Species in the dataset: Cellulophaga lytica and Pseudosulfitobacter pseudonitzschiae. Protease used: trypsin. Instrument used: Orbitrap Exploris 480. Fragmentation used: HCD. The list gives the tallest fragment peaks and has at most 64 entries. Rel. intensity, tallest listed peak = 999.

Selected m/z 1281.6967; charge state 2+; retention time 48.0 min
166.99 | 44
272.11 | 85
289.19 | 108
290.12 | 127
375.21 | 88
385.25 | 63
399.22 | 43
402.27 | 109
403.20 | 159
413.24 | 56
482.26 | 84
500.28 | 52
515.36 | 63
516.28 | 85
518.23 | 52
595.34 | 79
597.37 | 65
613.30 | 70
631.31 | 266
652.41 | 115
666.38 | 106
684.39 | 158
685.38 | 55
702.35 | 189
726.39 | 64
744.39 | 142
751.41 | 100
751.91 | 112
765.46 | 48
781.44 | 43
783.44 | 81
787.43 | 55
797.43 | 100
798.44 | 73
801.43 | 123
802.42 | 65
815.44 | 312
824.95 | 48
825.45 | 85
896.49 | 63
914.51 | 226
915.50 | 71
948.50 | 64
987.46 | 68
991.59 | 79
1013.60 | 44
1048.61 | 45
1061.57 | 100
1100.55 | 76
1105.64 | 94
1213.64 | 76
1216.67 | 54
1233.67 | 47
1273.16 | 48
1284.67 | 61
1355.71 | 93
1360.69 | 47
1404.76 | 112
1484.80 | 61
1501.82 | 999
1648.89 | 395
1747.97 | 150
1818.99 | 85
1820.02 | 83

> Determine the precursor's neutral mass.
By the relation M = (m/z − 1.00728) × 2, M is 2561.379 Da.

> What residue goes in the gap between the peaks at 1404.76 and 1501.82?
The interval measures 97.06 and matches proline (P), residue mass 97.05.

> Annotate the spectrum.
272.11 (b_3-H2O), 289.19 (y_3), 290.12 (b_3), 375.21 (a_4), 385.25 (y_4-NH3), 399.22 (int DLAV), 402.27 (y_4), 403.20 (b_4), 413.24 (int ALLD), 515.36 (y_5), 516.28 (b_5), 613.30 (b_6-H2O), 631.31 (b_6), 652.41 (y_6), 726.39 (b_7-H2O), 744.39 (b_7), 751.41 (y_15++), 751.91 (y_15++ M+1), 781.44 (y_7), 797.43 (b_8-H2O), 815.44 (b_8), 824.95 (y_16++), 825.45 (y_16++ M+1), 896.49 (b_9-H2O), 914.51 (b_9), 991.59 (y_9), 1048.61 (y_10), 1061.57 (b_10), 1105.64 (y_11), 1216.67 (y_12-NH3), 1233.67 (y_12), 1273.16 (parent-NH3++), 1404.76 (y_14), 1484.80 (y_15-NH3), 1501.82 (y_15), 1648.89 (y_16), 1747.97 (y_17), 1818.99 (y_18)

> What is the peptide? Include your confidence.
MSALLDLAVFPGNQGGPLEHIIAAK, 0.99

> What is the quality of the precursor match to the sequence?
Error +4.4 ppm vs. calculated m/z 1281.6911.

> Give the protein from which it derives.
Serine hydroxymethyltransferase (glyA, F0R9X8, Cellulophaga lytica), residues 254 to 278.

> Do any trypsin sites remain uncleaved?
It has none.

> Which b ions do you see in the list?
b3, b4, b5, b6, b7, b8, b9 and b10.